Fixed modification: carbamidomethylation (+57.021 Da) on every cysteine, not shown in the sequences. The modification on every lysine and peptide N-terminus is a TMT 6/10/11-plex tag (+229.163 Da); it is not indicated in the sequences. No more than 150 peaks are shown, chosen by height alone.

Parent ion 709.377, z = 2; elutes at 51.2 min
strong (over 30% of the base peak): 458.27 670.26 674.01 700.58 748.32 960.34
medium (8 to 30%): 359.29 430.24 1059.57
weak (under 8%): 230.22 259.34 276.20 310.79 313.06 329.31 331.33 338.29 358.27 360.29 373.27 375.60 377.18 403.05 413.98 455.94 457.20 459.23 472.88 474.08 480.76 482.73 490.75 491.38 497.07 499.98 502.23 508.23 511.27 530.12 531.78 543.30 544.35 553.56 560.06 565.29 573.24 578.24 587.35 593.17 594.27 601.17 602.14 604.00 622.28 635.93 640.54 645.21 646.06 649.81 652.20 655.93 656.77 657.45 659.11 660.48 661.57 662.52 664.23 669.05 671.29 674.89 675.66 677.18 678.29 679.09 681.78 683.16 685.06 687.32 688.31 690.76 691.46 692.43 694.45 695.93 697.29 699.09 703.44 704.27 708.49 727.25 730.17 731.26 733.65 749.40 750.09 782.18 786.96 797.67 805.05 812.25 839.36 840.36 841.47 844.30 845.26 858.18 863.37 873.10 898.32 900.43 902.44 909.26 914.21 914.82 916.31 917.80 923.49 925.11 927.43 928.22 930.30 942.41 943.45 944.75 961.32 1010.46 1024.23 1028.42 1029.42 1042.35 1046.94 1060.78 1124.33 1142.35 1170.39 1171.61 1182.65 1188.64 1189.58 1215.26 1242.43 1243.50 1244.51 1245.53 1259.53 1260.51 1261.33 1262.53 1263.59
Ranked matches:
  EVPDGISTNTR (high)
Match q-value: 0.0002
Protein match: Leucine-rich repeat-containing protein 4C (Lrrc4c, Q8C031)
Precursor neutral mass: 1416.739 Da
Residues the ladder does not order: P3-D4, N9-R11
Fragment matches:
ion	m/z
a1	331.33
b1	359.29
b1 M+1	360.29
a2	430.24
b2	458.27
b2 M+1	459.23
y5	578.24
b4	670.26
b4 M+1	671.29
y6	691.46
y6 M+1	692.43
precursor-H2O++	700.58
b5	727.25
y7	748.32
y7 M+1	749.40
b6	840.36
b6 M+1	841.47
b7	927.43
y9	960.34
y9 M+1	961.32
b8	1028.42
b8 M+1	1029.42
y10	1059.57

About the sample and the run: Organism(s): Mus musculus. Digestion: trypsin. Fragmentation: CID. MS2 resolution: low (0.5 m/z tolerance).